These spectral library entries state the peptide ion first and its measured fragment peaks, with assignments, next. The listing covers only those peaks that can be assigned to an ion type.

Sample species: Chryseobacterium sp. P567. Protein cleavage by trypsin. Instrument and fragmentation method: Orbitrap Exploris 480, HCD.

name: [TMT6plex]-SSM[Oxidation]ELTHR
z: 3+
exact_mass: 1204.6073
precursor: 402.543
mz & I(rel) & Ion \\
110.071 & 1.000 & imm H \\
156.592 & 0.062 & y2++ \\
158.092 & 0.145 & y1-NH3 \\
175.119 & 0.505 & y1 \\
230.170 & 0.905 & intact tag \\
312.178 & 0.140 & y2 \\
386.225 & 0.164 & b2-H2O \\
404.235 & 0.250 & b2 \\
413.226 & 0.492 & y3 \\
526.310 & 0.168 & y4 \\
551.270 & 0.199 & b3 \\
616.314 & 0.176 & b4-CH4SO \\
680.314 & 0.208 & b4 \\
Match probability: 99%

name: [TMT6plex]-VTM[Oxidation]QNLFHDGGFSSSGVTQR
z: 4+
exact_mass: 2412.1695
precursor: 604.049
mz & I(rel) & Ion \\
110.071 & 0.494 & imm H \\
120.081 & 1.000 & imm F \\
145.061 & 0.095 & internal SG \\
147.076 & 0.096 & internal SS-CO \\
157.061 & 0.120 & internal SS-H2O \\
157.097 & 0.056 & internal GV \\
175.072 & 0.068 & internal SS \\
175.119 & 0.308 & y1 \\
230.114 & 0.091 & internal TQ \\
230.170 & 0.216 & intact tag \\
253.093 & 0.138 & internal HD \\
285.135 & 0.055 & internal FH \\
286.151 & 0.073 & y2-NH3 \\
301.244 & 0.042 & a1 \\
303.178 & 0.153 & y2 \\
329.238 & 0.105 & b1 \\
367.136 & 0.108 & internal HDGG \\
387.200 & 0.107 & y3-NH3 \\
400.163 & 0.051 & internal FHD \\
404.225 & 0.919 & y3 \\
412.276 & 0.059 & b2-H2O \\
430.286 & 0.148 & b2 \\
503.294 & 0.311 & y4 \\
513.325 & 0.048 & b3-CH4SO \\
560.315 & 0.905 & y5 \\
577.322 & 0.201 & b3 \\
608.822 & 0.154 & b8++ \\
629.337 & 0.048 & y6-H2O \\
647.347 & 0.639 & y6 \\
666.334 & 0.255 & b9++ \\
694.841 & 0.158 & b10++ \\
705.382 & 0.086 & b4 \\
714.347 & 0.066 & b11-H2O++ \\
714.842 & 0.121 & b11-NH3++ \\
716.368 & 0.043 & y7-H2O \\
723.355 & 0.751 & b11++ \\
734.378 & 0.286 & y7 \\
755.423 & 0.103 & b5-CH4SO \\
796.889 & 0.156 & b12++ \\
819.420 & 0.179 & b5 \\
821.407 & 0.102 & y8 \\
831.397 & 0.227 & b13-H2O++ \\
840.407 & 0.070 & b13++ \\
868.512 & 0.112 & b6-CH4SO \\
874.914 & 0.077 & b14-H2O++ \\
932.509 & 0.163 & b6 \\
1015.577 & 0.179 & b7-CH4SO \\
1051.585 & 0.093 & a7 \\
1079.574 & 0.280 & b7 \\
Match probability: 99%

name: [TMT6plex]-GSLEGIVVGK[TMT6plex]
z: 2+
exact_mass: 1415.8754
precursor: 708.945
mz & I(rel) & Ion \\
230.170 & 1.000 & intact tag \\
259.196 & 0.033 & a1 \\
270.181 & 0.028 & internal GIV \\
287.191 & 0.163 & b1 \\
346.228 & 0.070 & a2 \\
374.223 & 0.218 & b2 \\
376.276 & 0.420 & y1 \\
433.297 & 0.544 & y2 \\
459.313 & 0.145 & a3 \\
487.307 & 0.204 & b3 \\
532.365 & 0.407 & y3 \\
588.355 & 0.126 & a4 \\
616.350 & 0.371 & b4 \\
631.433 & 0.416 & y4 \\
673.371 & 0.384 & b5 \\
699.940 & 0.204 & parent-H2O++ \\
744.517 & 0.070 & y5 \\
758.460 & 0.284 & a6 \\
786.455 & 0.600 & b6 \\
801.538 & 0.371 & y6 \\
857.530 & 0.057 & a7 \\
885.523 & 0.521 & b7 \\
930.580 & 0.188 & y7 \\
984.592 & 0.364 & b8 \\
1041.611 & 0.093 & b9 \\
1043.662 & 0.079 & y8 \\
1130.697 & 0.101 & y9 \\
Match probability: 99%

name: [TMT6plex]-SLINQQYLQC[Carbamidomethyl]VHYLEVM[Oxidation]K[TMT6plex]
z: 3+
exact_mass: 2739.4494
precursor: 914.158
mz & I(rel) & Ion \\
110.071 & 0.634 & imm H \\
136.076 & 0.728 & imm Y \\
230.170 & 1.000 & intact tag \\
317.204 & 0.111 & b1 \\
376.276 & 0.642 & y1 \\
430.286 & 0.220 & b2 \\
459.313 & 0.315 & y2-CH4SO \\
543.255 & 0.117 & internal HYLE \\
543.370 & 0.329 & b3 \\
558.384 & 0.084 & y3-CH4SO \\
622.380 & 0.081 & y3 \\
687.424 & 0.144 & y4-CH4SO \\
785.474 & 0.167 & b5 \\
800.507 & 0.464 & y5-CH4SO \\
857.453 & 0.222 & b12++ \\
892.822 & 0.256 & parent-CH4SO+++ \\
905.463 & 0.131 & y12-H2O++ \\
930.463 & 0.124 & b13-NH3++ \\
963.577 & 0.323 & y6-CH4SO \\
995.525 & 0.160 & b14++ \\
1076.594 & 0.295 & b7 \\
1100.624 & 0.230 & y7-CH4SO \\
1189.676 & 0.241 & b8 \\
1317.730 & 0.172 & b9 \\
1576.848 & 0.081 & b11 \\
Match probability: 99%

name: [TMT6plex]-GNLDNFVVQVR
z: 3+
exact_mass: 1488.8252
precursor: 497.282
mz & I(rel) & Ion \\
112.087 & 0.016 & imm R-NH3 \\
120.081 & 0.982 & imm F \\
158.092 & 0.060 & y1-NH3 \\
171.149 & 0.042 & internal VV-CO \\
175.119 & 0.209 & y1 \\
199.144 & 0.025 & internal VV \\
200.139 & 0.022 & internal NL-CO \\
219.149 & 0.051 & internal FV-CO \\
228.134 & 0.130 & internal NL \\
229.118 & 0.020 & internal LD \\
230.077 & 0.038 & internal DN \\
230.170 & 0.031 & intact tag \\
234.123 & 0.050 & internal NF-CO \\
247.144 & 0.019 & internal FV \\
257.161 & 0.089 & y2-NH3 \\
262.118 & 0.016 & internal NF \\
274.187 & 0.085 & y2 \\
287.192 & 0.044 & b1 \\
327.202 & 0.061 & internal VVQ \\
361.188 & 0.016 & internal NFV \\
373.240 & 0.050 & a2 \\
384.235 & 0.025 & y3-H2O \\
385.219 & 0.053 & y3-NH3 \\
401.234 & 0.500 & b2 \\
402.246 & 0.267 & y3 \\
484.287 & 0.035 & y4-NH3 \\
486.323 & 0.117 & a3 \\
501.314 & 1.000 & y4 \\
514.318 & 0.352 & b3 \\
583.357 & 0.011 & y5-NH3 \\
600.382 & 0.626 & y5 \\
612.319 & 0.014 & b4-NH3 \\
629.345 & 0.607 & b4 \\
715.395 & 0.067 & a5 \\
725.375 & 0.055 & b5-H2O \\
726.363 & 0.056 & b5-NH3 \\
743.387 & 0.654 & b5 \\
747.450 & 0.143 & y6 \\
844.459 & 0.024 & y7-NH3 \\
861.493 & 0.077 & y7 \\
862.460 & 0.117 & a6 \\
872.445 & 0.016 & b6-H2O \\
873.429 & 0.033 & b6-NH3 \\
890.456 & 0.143 & b6 \\
972.495 & 0.013 & b7-NH3 \\
Match probability: 99%